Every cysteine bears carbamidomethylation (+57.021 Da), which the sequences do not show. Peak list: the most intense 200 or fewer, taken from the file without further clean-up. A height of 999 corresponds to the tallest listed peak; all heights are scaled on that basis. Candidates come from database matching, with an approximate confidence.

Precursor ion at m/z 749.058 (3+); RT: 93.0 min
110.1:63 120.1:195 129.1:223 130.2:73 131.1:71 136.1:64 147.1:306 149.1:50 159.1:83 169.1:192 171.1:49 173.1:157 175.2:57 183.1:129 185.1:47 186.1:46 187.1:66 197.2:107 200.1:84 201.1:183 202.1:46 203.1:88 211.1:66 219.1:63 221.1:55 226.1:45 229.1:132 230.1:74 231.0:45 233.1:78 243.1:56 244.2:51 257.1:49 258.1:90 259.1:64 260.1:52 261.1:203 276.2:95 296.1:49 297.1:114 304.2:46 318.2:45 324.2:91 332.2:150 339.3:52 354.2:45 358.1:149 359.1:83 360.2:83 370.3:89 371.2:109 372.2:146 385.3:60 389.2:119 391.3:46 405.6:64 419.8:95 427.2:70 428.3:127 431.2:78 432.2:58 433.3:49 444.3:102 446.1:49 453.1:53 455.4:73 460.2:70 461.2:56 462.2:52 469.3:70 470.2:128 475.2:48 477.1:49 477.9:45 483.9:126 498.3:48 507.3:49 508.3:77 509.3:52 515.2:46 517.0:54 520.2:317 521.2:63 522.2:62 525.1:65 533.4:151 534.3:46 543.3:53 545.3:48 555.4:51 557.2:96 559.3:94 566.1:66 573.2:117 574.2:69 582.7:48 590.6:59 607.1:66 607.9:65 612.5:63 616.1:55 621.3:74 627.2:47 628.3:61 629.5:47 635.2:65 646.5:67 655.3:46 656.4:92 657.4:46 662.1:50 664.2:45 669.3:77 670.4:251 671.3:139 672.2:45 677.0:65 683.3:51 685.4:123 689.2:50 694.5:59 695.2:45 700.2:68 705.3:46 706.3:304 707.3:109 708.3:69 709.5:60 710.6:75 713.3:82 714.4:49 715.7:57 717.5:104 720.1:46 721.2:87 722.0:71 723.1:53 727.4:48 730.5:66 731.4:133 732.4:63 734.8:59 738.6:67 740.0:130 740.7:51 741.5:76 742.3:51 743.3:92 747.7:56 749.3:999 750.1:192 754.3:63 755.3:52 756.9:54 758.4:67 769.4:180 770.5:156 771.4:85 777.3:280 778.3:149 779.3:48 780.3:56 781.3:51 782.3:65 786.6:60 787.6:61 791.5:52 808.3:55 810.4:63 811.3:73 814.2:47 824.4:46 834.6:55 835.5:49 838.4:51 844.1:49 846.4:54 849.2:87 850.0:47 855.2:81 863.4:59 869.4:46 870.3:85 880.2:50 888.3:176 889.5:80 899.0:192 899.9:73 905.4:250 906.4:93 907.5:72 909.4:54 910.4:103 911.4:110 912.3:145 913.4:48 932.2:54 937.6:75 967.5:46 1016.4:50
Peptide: VPYAKPIPAQFQQAWMQNK (confidence 99%)
Chemical formula: C105H157N27O26S; Theoretical neutral mass: 2244.1514 Da; Matched intensity: 24%; Measured neutral mass: 2244.152 Da; Order taken from the database: V1-P2, Y3-A4, P8-A9, F11-Q12
Labelled peaks: imm F at 120.1; y1-H2O at 129.1; imm Y at 136.1; y1 at 147.1; imm W at 159.1; a2 at 169.1; b2 at 197.2; y2 at 261.1; a3 at 332.2; y3-H2O at 371.2; y3 at 389.2; b4 at 431.2; b9 2+ at 469.3; y4 at 520.2; y4 isotope at 521.2; b10 2+ at 533.4; b5 at 559.3; b6 at 656.4; b6 isotope at 657.4; y5 at 706.3; y5 isotope at 707.3; b7 at 769.4; y6 at 777.3; y6 isotope at 778.3; y14 2+ at 844.1; y7 at 905.4; y7 isotope at 906.4; b9 at 937.6

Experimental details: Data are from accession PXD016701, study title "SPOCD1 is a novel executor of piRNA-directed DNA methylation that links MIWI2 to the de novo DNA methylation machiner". The sample analysed here came from Mus musculus. Digested with trypsin. Precursors were fragmented using HCD; instrument: Orbitrap Fusion Lumos. Low-resolution MS/MS; allow 0.5 m/z on fragment masses.